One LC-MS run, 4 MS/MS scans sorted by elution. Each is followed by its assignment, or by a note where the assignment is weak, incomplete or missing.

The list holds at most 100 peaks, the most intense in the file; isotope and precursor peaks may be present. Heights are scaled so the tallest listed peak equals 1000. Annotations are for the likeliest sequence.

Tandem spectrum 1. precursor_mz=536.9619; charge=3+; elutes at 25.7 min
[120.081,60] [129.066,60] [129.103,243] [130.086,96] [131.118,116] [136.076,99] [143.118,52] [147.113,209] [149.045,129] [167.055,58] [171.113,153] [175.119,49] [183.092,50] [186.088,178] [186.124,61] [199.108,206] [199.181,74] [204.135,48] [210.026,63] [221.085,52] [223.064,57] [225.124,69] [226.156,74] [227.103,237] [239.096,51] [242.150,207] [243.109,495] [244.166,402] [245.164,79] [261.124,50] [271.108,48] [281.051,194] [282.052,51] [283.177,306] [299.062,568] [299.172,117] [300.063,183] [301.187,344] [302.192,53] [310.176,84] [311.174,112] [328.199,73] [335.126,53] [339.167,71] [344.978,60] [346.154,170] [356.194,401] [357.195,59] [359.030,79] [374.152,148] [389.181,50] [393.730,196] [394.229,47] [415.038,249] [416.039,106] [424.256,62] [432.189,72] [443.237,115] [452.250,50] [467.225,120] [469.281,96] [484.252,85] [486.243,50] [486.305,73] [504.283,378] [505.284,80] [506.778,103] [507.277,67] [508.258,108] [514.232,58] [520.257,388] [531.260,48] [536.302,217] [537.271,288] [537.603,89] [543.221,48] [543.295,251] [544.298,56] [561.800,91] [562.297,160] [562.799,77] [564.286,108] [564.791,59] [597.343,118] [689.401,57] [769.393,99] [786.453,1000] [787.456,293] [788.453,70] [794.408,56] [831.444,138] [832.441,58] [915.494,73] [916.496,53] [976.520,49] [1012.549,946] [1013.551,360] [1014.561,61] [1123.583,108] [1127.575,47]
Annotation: 786.453 y7+; 1012.549 y9+; 243.109 int(GGQ); 244.166 y2+; 356.194 b4+; 504.283 y4+; 1013.551 y9+ iso1; 283.177 int(PGK); 787.456 y7+ iso1; 543.295 int(PGKPY); 129.103 y1-H2O+; 147.113 y1+; 393.730 y7++; 562.297 y10-NH3++; 171.113 b2+; 597.343 b6+; 299.172 int(GQL); 1123.583 y10-NH3+; 506.778 y9++; 136.076 Imm-Y; 469.281 b5+; 130.086 y1-NH3+; 561.800 y10-H2O++; 505.284 y4+ iso1; 562.799 y10-NH3++ iso1; 226.156 y2-H2O+; 915.494 y8+; 328.199 a4+; 339.167 b4-NH3+; 788.453 y7+ iso2; 507.277 y9++ iso1; 1014.561 y9+ iso2; 357.195 b4+ iso1; 689.401 y6+; 544.298 int(PGKPY) iso1; 916.496 y8+ iso1; 143.118 a2+; 452.250 b5-NH3+; 394.229 y7++ iso1
Candidate: IGGQLQPEPGKPYPK, 0.99

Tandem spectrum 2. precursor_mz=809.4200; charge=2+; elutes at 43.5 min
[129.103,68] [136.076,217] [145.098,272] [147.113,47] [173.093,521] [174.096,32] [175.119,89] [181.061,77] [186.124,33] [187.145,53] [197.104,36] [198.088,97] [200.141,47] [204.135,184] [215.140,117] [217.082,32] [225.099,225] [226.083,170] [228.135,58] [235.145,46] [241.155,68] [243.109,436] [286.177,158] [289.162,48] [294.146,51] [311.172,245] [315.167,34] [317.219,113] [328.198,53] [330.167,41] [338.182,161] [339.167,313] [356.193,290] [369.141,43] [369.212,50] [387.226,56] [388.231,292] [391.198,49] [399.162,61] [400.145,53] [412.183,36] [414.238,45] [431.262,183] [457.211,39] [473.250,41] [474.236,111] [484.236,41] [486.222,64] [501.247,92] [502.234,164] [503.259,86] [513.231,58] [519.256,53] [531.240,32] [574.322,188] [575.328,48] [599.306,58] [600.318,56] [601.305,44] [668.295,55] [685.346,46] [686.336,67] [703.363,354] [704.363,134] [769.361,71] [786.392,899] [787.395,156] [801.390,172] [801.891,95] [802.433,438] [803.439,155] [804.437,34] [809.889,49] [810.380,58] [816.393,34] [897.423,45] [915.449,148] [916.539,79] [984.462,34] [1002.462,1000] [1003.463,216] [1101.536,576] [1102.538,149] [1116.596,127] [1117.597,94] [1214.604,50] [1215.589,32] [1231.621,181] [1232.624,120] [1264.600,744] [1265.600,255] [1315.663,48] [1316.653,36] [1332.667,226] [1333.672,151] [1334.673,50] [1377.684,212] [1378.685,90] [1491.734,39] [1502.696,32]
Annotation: 173.093 b2+; 802.433 y7+; 703.363 y6+; 145.098 a2+; 1332.667 y12+; 574.322 y5+; 204.135 y2+; 431.262 y4+; 1231.621 y11+; 286.177 b3+; 803.439 y7+ iso1; 1333.672 y12+ iso1; 704.363 y6+ iso1; 1116.596 y10+; 1232.624 y11+ iso1; 317.219 y3+; 1117.597 y10+ iso1; 129.103 y1-H2O+; 686.336 y6-NH3+; 486.222 int(VEE(+14.02)N); 387.226 b4+; 1334.673 y12+ iso2; 369.212 b4-H2O+; 1214.604 y11-NH3+; 575.328 y5+ iso1; 147.113 y1+; 414.238 y4-NH3+; 330.167 int(LTD); 315.167 int(NSI); 804.437 y7+ iso2; 186.124 y2-H2O+; 174.096 b2+ iso1
Candidate: TALTDNSIVEE(+14.02)NLGK, 0.90

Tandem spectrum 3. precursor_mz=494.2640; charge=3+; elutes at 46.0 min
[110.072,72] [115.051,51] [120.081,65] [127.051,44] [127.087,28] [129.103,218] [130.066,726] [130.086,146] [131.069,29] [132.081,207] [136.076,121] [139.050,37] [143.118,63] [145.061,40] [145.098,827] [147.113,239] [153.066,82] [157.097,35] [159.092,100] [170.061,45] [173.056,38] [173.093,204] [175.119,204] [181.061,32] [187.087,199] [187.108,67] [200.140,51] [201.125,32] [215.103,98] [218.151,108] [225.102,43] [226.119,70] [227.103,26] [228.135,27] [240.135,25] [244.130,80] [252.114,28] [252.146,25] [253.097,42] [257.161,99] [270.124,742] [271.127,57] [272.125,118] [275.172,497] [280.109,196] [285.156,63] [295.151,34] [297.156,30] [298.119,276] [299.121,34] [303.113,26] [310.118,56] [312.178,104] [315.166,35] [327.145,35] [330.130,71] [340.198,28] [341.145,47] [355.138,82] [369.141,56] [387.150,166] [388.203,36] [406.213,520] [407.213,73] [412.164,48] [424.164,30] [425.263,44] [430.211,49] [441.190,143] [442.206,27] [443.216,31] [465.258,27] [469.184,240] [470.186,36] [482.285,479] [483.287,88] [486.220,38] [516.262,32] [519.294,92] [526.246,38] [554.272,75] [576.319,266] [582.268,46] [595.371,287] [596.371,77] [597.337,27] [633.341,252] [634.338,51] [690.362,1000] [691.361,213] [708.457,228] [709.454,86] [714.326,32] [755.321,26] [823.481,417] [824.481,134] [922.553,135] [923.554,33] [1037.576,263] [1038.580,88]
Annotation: 145.098 a2+; 482.285 y4+; 823.481 y7+; 595.371 y5+; 1037.576 y9+; 708.457 y6+; 173.093 b2+; 175.119 y1+; 387.150 int(N(+0.98)GVD); 922.553 y8+; 824.481 y7+ iso1; 272.125 int(N(+0.98)GV); 312.178 y2+; 519.294 y9++; 483.287 y4+ iso1; 1038.580 y9+ iso1; 709.454 y6+ iso1; 596.371 y5+ iso1; 110.072 Imm-H; 330.130 int(DVD); 425.263 y3+; 295.151 y2-NH3+; 923.554 y8+ iso1; 443.216 int(DVDL); 597.337 y11++; 465.258 y4-NH3+; 755.321 b8-H2O+
Candidate: TAN(+0.98)GVDVDLLGLHR, 0.99

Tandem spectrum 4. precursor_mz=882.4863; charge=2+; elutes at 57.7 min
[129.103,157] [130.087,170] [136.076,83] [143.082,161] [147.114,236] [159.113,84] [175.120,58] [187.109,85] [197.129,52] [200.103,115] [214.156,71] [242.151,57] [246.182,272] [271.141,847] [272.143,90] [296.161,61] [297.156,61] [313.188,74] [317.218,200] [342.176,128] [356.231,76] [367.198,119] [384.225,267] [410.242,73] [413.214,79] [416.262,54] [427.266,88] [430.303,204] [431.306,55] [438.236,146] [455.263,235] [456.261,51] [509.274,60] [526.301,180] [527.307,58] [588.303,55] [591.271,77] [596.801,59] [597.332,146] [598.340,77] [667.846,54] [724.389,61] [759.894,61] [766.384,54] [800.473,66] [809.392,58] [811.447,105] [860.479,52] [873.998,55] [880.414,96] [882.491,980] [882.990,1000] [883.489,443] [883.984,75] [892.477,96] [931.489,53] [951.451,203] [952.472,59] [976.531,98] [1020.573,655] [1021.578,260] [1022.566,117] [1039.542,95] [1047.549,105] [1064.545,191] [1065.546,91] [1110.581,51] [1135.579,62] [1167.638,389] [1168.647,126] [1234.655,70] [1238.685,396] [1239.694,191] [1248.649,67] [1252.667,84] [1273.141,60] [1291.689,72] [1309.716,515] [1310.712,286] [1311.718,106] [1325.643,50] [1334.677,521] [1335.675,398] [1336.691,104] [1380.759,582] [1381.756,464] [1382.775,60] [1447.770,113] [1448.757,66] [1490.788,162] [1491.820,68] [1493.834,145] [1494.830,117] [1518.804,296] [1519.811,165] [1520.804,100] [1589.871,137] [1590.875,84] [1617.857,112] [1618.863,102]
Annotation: no ion series assigned
Candidate: no reliable match

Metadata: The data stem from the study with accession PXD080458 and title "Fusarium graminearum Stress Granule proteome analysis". Species sampled: Fusarium graminearum. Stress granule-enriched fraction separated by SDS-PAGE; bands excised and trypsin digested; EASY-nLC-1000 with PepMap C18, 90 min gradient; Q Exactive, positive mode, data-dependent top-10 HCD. Recorded for this sample: extract: stress granule-enriched fraction. Protease used: trypsin. Instrument: Q Exactive.